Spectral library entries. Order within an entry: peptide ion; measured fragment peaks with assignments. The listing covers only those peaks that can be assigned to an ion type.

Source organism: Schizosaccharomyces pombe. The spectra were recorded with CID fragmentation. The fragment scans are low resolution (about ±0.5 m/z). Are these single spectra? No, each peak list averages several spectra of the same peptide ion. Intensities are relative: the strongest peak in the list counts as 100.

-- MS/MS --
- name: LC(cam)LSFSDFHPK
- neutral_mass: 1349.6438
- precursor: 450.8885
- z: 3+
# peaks
244.30  15 "y2"
246.20  5 "a2"
264.80  9 "y4^2"
274.20  24 "b2"
365.70  13 "y6^2"
387.20  4 "b3"
439.20  21 "y7^2"
482.90  18 "y8^2"
530.40  24 "y9-H2O^2"
539.40  100 "y9^2"
619.60  43 "y10^2"
621.50  5 "b5"
643.30  19 "y5"
644.40  6 "y5 isotope"
877.40  6 "y7"
Confidence: 0.99

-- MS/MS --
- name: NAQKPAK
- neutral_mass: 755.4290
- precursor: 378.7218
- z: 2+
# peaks
147.20  4 "y1"
158.10  8 "a2"
186.10  6 "b2"
286.20  8 "a3"
314.20  9 "b3"
315.20  53 "y3"
321.90  19 "y6^2"
370.20  100 "parent-H2O^2"
443.30  10 "y4"
571.40  21 "y5"
572.40  5 "y5 isotope"
610.30  5 "b6"
Confidence: 0.98

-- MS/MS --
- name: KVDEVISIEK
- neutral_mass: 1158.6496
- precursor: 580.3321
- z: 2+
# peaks
211.20  7 "b2-NH3"
258.20  6 "y2-H2O"
276.10  18 "y2"
343.20  12 "b3"
476.30  23 "y4"
516.40  10 "y9^2"
571.70  100 "parent-H2O^2"
589.30  9 "y5"
684.40  17 "b6"
688.40  24 "y6"
689.50  8 "y6 isotope"
817.30  28 "y7"
866.50  7 "b8-H2O"
884.40  20 "b8"
932.30  88 "y8"
933.40  41 "y8 isotope"
1031.60  64 "y9"
1032.50  32 "y9 isotope"
Confidence: 0.99

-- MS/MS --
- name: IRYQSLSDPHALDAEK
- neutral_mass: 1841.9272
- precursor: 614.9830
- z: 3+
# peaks
347.30  7 "y3"
392.40  14 "y7^2"
431.90  8 "y8-H2O^2"
440.90  95 "y8^2"
575.50  8 "y5"
646.40  25 "y6"
647.40  11 "y6 isotope"
691.80  3 "b12^2"
749.10  10 "b13^2"
783.60  7 "y7"
849.20  8 "b15^2"
880.50  4 "y8"
881.50  2 "y8 isotope"
963.50  100 "b8"
964.50  46 "b8 isotope"
Confidence: 0.99